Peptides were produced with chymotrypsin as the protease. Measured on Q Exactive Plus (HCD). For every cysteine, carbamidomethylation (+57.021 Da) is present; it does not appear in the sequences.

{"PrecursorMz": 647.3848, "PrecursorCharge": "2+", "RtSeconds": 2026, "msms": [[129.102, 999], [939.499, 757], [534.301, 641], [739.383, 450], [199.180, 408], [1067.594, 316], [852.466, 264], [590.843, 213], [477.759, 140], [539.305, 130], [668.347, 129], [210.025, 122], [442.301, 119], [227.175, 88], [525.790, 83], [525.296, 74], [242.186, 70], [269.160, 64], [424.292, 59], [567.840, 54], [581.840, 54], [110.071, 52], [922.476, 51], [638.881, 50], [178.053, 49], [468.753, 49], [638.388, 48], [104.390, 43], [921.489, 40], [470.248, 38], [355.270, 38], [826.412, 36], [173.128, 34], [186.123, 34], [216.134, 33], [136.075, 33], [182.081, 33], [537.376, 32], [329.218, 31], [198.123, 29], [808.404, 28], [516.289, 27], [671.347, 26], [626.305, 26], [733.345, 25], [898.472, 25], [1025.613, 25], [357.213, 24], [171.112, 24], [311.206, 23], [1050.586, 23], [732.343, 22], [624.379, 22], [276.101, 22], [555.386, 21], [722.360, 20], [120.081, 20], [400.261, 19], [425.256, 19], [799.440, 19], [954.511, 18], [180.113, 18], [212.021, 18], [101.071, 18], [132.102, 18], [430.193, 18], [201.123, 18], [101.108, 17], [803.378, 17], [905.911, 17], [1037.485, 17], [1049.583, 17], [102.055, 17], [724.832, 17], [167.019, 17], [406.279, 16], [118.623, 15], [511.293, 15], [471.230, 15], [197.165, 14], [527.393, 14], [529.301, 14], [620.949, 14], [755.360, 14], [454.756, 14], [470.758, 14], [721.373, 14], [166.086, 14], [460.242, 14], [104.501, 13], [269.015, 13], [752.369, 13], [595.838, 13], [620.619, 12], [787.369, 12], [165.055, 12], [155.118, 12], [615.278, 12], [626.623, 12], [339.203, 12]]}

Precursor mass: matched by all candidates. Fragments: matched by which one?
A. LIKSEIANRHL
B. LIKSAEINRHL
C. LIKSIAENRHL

Choice C (LIKSIAENRHL). For the b and y ions, the match counts are 15 for A, 15 for B and 17 for C.

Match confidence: very strong
Assignments: Imm-K = 101.11, Imm-E = 102.06, Imm-H = 110.07, y1 = 132.10, int(SI-CO) = 173.13, int(KS-H2O) = 198.12, a2 = 199.18, int(SI) = 201.12, int(KS) = 216.13, b2 = 227.18, int(IK) = 242.19, y2 = 269.16, int(IKS-H2O) = 311.21, int(IKS) = 329.22, b3 = 355.27, b4-H2O = 424.29, b4 = 442.30, y8^2+ = 470.25, int(AENR) = 471.23, y9-H2O^2+ = 525.30, y9-NH3^2+ = 525.79, a5 = 527.39, y9^2+ = 534.30, b5-H2O = 537.38, y4 = 539.31, b5 = 555.39, b10^2+ = 581.84, y10^2+ = 590.84, y5 = 668.35, y6-H2O = 721.37, y6-NH3 = 722.36, y6 = 739.38, y7 = 852.47, y8-H2O = 921.49, y8-NH3 = 922.48, y8 = 939.50, b9 = 1025.61, y9-H2O = 1049.58, y9 = 1067.59